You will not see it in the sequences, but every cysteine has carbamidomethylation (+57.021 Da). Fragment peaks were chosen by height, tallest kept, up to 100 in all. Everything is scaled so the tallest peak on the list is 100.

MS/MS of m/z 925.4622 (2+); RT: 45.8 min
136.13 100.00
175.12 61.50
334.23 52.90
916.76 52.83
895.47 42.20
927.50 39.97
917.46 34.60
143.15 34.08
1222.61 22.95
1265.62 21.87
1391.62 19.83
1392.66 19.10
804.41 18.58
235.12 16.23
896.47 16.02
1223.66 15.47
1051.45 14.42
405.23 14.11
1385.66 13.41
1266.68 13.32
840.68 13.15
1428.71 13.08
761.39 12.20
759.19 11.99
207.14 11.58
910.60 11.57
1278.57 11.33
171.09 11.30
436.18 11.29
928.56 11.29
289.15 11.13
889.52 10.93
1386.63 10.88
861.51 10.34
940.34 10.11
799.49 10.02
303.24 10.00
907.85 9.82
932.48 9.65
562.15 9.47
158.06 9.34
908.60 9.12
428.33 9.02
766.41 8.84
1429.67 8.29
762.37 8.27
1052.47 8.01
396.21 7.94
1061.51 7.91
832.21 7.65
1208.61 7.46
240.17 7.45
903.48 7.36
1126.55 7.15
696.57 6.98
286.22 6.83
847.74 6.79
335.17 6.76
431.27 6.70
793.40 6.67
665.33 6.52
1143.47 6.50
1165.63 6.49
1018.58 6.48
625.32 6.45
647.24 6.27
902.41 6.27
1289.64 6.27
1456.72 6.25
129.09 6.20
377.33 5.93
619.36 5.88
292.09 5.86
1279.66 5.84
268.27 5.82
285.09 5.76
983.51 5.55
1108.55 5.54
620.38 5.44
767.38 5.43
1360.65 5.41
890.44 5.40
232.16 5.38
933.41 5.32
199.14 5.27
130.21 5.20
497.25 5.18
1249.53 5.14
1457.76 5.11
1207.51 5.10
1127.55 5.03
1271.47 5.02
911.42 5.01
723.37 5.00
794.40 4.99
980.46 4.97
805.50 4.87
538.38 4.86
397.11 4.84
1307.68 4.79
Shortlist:
1) GIYAYGFEKPSAIQQR + a sodium ion in place of a proton (+21.982 Da) (site open)	0.90
Ion assignments: imm. Y 136.13, a2 143.15, y1-NH3 158.06, b2 171.09, y1 175.12, y2-H2O 285.09, y2-NH3 286.22, y2 303.24, b3 334.23, a4 377.33, b4 405.23, y3 431.27, b6 625.32, y12++ 723.37, y13++ 759.19, y7 799.49, y14++ 840.68, y8-NH3 910.60, y8-NH3 13C 911.42, precursor-H2O++ 916.76, y8 927.50, y8 13C 928.56, b9 1051.45, b9 13C 1052.47, y9-NH3 1061.51, y10-NH3 1208.61, y11-NH3 1265.62, y11-NH3 13C 1266.68, b12-NH3 1289.64, y12-NH3 1428.71, y12-NH3 13C 1429.67

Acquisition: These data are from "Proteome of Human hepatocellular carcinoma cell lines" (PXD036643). Sample from Homo sapiens. Protease for the digest: trypsin. Acquired on Q Exactive HF with HCD. Fragment tolerance: 0.5 m/z.